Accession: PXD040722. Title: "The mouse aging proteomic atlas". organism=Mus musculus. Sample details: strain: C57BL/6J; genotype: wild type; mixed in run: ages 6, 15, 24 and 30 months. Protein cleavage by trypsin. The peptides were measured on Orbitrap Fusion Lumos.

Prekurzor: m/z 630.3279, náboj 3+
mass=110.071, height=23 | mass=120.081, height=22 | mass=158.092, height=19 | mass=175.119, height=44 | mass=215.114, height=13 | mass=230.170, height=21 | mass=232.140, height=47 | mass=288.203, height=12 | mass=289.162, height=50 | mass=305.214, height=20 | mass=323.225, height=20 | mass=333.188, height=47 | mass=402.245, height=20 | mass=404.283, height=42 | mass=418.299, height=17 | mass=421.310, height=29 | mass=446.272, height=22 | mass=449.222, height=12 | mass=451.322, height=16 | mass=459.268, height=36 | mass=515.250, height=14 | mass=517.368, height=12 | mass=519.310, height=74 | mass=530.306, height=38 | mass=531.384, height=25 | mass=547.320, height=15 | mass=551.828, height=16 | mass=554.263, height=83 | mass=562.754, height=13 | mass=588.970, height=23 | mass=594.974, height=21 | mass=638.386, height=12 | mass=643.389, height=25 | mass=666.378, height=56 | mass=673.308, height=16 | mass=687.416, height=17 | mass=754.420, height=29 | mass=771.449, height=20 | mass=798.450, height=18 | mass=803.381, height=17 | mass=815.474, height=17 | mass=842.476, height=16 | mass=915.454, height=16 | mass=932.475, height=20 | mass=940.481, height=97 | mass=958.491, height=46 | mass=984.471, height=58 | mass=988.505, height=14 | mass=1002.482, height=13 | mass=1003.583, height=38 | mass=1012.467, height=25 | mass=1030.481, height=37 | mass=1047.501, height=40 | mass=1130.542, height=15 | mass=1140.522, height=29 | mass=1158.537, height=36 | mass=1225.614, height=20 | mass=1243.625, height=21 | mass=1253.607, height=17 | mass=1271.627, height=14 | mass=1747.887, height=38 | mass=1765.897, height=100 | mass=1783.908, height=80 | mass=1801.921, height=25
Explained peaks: y(1)+ 175.119, y(2)+ 232.140, y(3)+ 333.188, y(4)+ 446.272, y(5)+ 547.320, b(1)+ 404.283, b(2)+ 519.310, b(3)+ 666.378, b(6)+ 1030.481, b(7)+ 1158.537, b(8)+ 1271.627, y(1)-NH3+ 158.092, y(2)-NH3+ 215.114, y(8)-NH3+ 842.476, b(6)-H2O+ 1012.467, b(7)-H2O+ 1140.522, b(8)-H2O+ 1253.607, a(3)+ 638.386, a(6)+ 1002.482, a(7)+ 1130.542, a(8)+ 1243.625, immonium F 120.081, cleaved tag 305.214
Likeliest peptide: [+304.2071]-VDFPQDQLATLTGR plus an aluminium ion in place of three protons (+23.958 Da), site not determined (0.90)
Protein: Malate dehydrogenase, mitochondrial (Mdh2, P08249)